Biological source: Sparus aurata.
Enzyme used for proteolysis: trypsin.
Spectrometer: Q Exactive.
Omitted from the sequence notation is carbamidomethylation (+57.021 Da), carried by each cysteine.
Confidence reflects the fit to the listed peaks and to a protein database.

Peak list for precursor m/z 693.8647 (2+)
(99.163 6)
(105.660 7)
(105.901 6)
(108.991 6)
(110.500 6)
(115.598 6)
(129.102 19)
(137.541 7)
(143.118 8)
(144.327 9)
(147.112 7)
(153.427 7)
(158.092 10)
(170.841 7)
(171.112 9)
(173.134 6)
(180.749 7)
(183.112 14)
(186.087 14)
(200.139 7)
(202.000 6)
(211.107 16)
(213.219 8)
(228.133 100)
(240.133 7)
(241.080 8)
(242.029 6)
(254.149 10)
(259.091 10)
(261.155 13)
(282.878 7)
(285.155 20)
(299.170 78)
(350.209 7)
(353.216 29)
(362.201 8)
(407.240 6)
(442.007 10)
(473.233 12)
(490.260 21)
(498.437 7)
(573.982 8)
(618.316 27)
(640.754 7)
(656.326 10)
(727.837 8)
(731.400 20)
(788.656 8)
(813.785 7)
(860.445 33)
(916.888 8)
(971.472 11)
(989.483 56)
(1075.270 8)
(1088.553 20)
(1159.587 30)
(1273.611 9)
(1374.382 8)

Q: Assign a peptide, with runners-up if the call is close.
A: INAVEEIQQTNK
Confidence: confident

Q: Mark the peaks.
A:
- 129.102: y1-18
- 143.118: internal AV-28
- 147.112: y1
- 158.092: internal NA-28
- 171.112: internal AV
- 186.087: internal NA
- 200.139: a2
- 211.107: b2-17
- 228.133: b2
- 241.080: internal EE-18
- 259.091: internal EE
- 261.155: y2
- 285.155: internal NAV
- 299.170: b3
- 362.201: y3
- 473.233: y4-17
- 490.260: y4
- 618.316: y5
- 656.326: b6
- 731.400: y6
- 860.445: y7
- 971.472: y8-18
- 989.483: y8
- 1088.553: y9
- 1159.587: y10